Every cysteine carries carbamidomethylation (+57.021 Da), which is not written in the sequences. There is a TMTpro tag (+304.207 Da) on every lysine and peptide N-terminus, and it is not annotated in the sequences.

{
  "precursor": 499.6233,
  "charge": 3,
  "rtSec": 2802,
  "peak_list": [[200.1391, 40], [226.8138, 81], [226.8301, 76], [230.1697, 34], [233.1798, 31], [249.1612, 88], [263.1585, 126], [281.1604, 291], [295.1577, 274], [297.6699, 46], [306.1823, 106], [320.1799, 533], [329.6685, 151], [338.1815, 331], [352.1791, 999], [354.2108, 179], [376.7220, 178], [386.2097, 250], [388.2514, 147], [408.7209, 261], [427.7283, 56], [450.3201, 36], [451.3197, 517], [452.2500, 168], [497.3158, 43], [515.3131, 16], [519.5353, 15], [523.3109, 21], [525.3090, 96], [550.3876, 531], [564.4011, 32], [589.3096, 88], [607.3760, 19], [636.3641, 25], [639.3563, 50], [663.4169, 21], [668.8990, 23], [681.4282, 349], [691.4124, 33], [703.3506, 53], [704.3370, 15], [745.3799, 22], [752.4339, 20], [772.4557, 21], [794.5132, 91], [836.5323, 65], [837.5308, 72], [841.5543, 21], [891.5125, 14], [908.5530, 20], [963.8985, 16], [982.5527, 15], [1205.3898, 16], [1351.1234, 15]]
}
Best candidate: M(+15.99)HNLMVK
Estimated confidence: 99%
Molecular formula: C53[13C]14H115N13[15N]4O16S2 | Calculated monoisotopic mass: 1495.8500 Da | Mass error: -1.3 ppm | Bonds covered: 6 of 6 | From protein: 2-oxoisovalerate dehydrogenase subunit alpha (Bd0972, Q6MP90) | Position in protein: 58-64 | Taxon: Bdellovibrio bacteriovorus | Neutral mass: 1495.848 Da
Fragment matches: 295.1577 is b2²⁺ | 352.1791 is b3²⁺ | 408.7209 is b4²⁺ | 451.3197 is y1 | 452.2500 is b1 | 523.3109 is y6²⁺ | 525.3090 is b2-CH4SO | 550.3876 is y2 | 589.3096 is b2 | 639.3563 is b3-CH4SO | 663.4169 is y3-H2O | 681.4282 is y3 | 703.3506 is b3 | 752.4339 is b4-CH4SO | 794.5132 is y4 | 908.5530 is y5

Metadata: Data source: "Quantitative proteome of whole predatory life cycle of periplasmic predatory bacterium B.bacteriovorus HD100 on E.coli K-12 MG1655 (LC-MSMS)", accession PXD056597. Organism: Bdellovibrio bacteriovorus HD100. The sample: strain: HD100 and K-12 MG1655; material: cell pellet; genotype: wild type; medium: Ca/HEPES buffer. For digestion, trypsin was used. Analysis was carried out on Orbitrap Fusion Lumos.